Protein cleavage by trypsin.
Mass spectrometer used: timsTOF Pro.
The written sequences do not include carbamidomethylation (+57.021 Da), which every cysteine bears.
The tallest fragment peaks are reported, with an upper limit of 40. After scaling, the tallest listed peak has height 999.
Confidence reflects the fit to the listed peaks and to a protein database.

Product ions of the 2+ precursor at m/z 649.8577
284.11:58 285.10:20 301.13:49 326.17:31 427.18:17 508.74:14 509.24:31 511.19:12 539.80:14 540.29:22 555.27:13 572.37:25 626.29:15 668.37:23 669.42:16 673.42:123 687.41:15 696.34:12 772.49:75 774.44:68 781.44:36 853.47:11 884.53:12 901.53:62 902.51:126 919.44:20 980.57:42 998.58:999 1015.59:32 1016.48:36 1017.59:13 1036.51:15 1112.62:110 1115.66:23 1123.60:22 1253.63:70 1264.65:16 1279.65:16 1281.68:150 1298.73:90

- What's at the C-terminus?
  Lysine, i.e. K.

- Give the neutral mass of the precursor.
  The expression (m/z − 1.00728) × 2 evaluates to 1297.701 Da.

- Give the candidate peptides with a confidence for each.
  WNPEVTQLIAK 99%

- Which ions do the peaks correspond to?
  998.58 [y9] | 673.42 [y6] | 1112.62 [y10] | 772.49 [y7] | 901.53 [y8] | 301.13 [b2] | 980.57 [y9-H2O] | 626.29 [b5] | 555.27 [internal PEVTQ]

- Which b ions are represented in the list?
  b2 and b5.

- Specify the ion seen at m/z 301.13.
  What appears at m/z 301.13 is b2, namely the first 2 residues (WN), charge 1+.

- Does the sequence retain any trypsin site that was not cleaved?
  No missed cleavages.

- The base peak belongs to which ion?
  m/z 998.58, ion y9, the last 9 residues (PEVTQLIAK), charge 1+.